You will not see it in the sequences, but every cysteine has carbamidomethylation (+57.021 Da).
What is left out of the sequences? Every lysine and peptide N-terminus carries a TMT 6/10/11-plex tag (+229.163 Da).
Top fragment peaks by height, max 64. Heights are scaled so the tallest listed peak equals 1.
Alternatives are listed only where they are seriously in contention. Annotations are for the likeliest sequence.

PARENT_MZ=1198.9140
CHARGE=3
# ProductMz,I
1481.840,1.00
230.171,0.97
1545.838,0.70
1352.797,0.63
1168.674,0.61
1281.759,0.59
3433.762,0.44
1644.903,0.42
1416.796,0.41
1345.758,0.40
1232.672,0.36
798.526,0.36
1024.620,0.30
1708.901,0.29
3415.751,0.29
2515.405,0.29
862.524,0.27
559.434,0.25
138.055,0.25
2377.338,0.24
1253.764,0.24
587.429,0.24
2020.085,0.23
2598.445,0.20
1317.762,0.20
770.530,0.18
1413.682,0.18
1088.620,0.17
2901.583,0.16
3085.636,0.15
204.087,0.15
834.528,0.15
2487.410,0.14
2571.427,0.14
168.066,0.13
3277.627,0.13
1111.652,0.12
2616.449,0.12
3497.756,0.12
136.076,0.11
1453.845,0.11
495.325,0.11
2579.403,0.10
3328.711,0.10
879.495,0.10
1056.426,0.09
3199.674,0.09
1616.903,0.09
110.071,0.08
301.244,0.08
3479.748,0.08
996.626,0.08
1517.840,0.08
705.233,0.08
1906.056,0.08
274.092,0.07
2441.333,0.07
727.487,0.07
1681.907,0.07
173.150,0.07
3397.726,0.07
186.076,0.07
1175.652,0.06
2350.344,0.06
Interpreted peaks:
ion	m/z
b1 +K	587.429
b4 +M[+15.9949]GA	862.524
b6 +PE	1088.620
b7 +S	1175.652
b8 +G	1232.672
b9 +L	1345.758
b10 +A	1416.796
b11 +E	1545.838
b12 +Y	1708.901
b16	2441.333
y7-H3PO4	705.233
y10-H3PO4	1056.426
y11-H3PO4	1413.682
b3-CH4SO	727.487
b4-CH4SO	798.526
b6-CH4SO	1024.620
b7-CH4SO	1111.652
b8-CH4SO	1168.674
b9-CH4SO	1281.759
b10-CH4SO	1352.797
b11-CH4SO	1481.840
b12-CH4SO	1644.903
b15-CH4SO	2020.085
b16-CH4SO	2377.338
a1	559.434
a4	834.528
a9	1317.762
a11	1517.840
Imm-H	110.071
Imm-Y	136.076
intact tag	230.171
Rank 1: KM[+15.9949]GAPESGLAEYLFDKHTLGDS[+79.9663]DNES
Certainty: 45%
Close rivals: KM[+15.9949]GAPESGLAEYLFDKHT[+79.9663]LGDSDNES [45%]
Positional isomers that this scan does not fully resolve.
From protein: Ferritin heavy chain (FTH1, P02794); Protein positions: 158-183

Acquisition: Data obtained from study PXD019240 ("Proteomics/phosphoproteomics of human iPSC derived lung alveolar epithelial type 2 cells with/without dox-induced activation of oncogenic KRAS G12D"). Organism of origin: Homo sapiens. Sample conditions: strain: iPSC line with NKX2-1 GFP and SFTPC tdTomato reporters; material: iPSC-derived alveolar epithelial type 2 cells; genotype: doxycycline-inducible KRAS G12D in AAVS1; extract: phosphopeptide enrichment; tmt mix: doxycycline vs vehicle. Proteolytic enzyme: trypsin. Instrument of acquisition: Q Exactive HF-X. These are deconvoluted peaks, so an ion of higher charge, the precursor included, can appear at its 1+ m/z.